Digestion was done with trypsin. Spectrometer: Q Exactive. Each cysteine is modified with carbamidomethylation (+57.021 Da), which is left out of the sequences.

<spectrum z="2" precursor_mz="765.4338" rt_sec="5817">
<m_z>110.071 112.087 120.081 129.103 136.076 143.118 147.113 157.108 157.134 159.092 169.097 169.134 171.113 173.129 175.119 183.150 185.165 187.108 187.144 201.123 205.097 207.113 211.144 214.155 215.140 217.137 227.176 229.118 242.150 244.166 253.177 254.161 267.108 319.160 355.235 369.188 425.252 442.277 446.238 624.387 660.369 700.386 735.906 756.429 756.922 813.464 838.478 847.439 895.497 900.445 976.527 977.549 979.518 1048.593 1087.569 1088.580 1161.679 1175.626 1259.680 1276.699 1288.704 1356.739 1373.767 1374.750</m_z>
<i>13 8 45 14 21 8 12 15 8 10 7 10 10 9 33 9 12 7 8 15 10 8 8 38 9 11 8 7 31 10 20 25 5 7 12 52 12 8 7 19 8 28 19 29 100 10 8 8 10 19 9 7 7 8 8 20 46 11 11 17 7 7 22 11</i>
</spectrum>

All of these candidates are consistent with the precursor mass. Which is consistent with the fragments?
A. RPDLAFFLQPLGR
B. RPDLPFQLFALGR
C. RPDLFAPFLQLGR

Candidate A. Matching b and y ions: 12 for A, 7 for B and 8 for C.

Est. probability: 99%
Interpreted peaks:
175.119 → y1
442.277 → y4
977.549 → y8
1048.593 → y9
1161.679 → y10
1276.699 → y11
1373.767 → y12
254.161 → b2
369.188 → b3
700.386 → b6
847.439 → b7
1088.580 → b9
157.108 → y1-H2O
425.252 → y4-NH3
813.464 → y7-NH3
1259.680 → y11-NH3
1356.739 → y12-NH3
756.429 → p-H2O 2+
756.922 → p-NH3 2+
143.118 → int. LG-CO
171.113 → int. LG
183.150 → int. PL-CO
201.123 → int. DL-CO
211.144 → int. PL
214.155 → int. LQ-CO
229.118 → int. DL
242.150 → int. LQ
112.087 → immonium R-NH3
120.081 → immonium F